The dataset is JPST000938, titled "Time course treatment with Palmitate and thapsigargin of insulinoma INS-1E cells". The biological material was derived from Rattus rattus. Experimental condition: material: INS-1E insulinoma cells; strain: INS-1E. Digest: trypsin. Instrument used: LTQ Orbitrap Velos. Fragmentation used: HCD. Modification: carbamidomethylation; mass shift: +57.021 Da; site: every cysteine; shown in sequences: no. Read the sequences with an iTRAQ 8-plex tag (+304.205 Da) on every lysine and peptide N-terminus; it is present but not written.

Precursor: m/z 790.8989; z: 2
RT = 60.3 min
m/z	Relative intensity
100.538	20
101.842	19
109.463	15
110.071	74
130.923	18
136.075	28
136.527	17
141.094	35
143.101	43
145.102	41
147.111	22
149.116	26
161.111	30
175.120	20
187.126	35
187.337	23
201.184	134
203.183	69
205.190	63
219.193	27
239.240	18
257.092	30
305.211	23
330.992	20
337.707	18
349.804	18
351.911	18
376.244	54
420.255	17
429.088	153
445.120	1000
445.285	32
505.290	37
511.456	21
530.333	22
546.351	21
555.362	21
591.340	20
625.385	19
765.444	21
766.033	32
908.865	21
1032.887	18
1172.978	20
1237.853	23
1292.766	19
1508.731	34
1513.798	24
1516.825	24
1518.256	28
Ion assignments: nothing assigned
Top candidate: unknown